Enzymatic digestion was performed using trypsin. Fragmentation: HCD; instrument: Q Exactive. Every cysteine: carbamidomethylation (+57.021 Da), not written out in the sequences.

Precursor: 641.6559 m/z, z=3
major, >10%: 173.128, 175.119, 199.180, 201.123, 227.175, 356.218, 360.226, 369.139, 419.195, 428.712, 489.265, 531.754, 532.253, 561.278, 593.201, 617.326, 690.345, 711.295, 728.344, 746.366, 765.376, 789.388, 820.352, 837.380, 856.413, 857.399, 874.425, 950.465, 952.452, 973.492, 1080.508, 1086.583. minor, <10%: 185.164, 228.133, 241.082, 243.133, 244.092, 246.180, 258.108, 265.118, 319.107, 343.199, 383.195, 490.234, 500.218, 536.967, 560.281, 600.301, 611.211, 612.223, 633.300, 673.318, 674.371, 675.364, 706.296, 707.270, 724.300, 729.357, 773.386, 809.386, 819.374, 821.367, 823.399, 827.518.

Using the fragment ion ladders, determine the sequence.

The precursor at m/z 641.6559, charge 3+, has a neutral mass of 1921.946 Da.

With water plus a proton (19.018) as the starting point, the y ladder from the C-terminus reads:
y2 246.180: +227.162 = possibly K + V
y3 360.226: +114.046 = N
y4 489.265: +129.039 = E
y5 617.326: +128.061 = Q
y6 746.366: +129.040 = E
y7 874.425: +128.059 = Q
y8 973.492: +99.067 = V
y9 1086.583: +113.091 = L/I
Last y -> MH+ (whole peptide): 836.37 = residues not identified by this step

b fragments, read from the N-terminus, starting with one proton (1.007):
b2 227.175: +226.168 = maybe L/I + L/I
b3 356.218: +129.043 = E
b(n) 690.345: +334.127 = residues not identified by this step
b(n) 837.380: +147.035 = M(+15.99)
b(n) 950.465: +113.085 = L/I

From these steps alone: <226.168>E<334.127>M[+15.9949]LVQEQEN<227.162>. Mass does not tell L from I, so L stands for either.

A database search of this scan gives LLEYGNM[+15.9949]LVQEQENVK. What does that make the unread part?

- LL: calculated 226.168, observed 226.168
- YGN: calculated 334.128, observed 334.127
- VK: calculated 227.163, observed 227.162
Peptide mass: 1921.946 Da (calculated).

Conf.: confident
Assigned peaks:
y7: 874.425
a2: 199.180
y7-NH3: 857.399
y6: 746.366
b2: 227.175
b7: 837.380
y8: 973.492
y5: 617.326
b6: 690.345
y7-H2O: 856.413
b7-NH3: 820.352
y3: 360.226
y9: 1086.583
y4: 489.265
b8: 950.465
b3: 356.218
y7-H2O^2+: 428.712
y5-NH3: 600.301
int(QE): 258.108
b6-NH3: 673.318
int(GNM[+15.9949]): 319.107
b7-H2O: 819.374
int(LE): 243.133
int(EN): 244.092
int(VQ): 228.133
y2: 246.180
b7-CH4SO: 773.386
y3-NH3: 343.199
a7: 809.386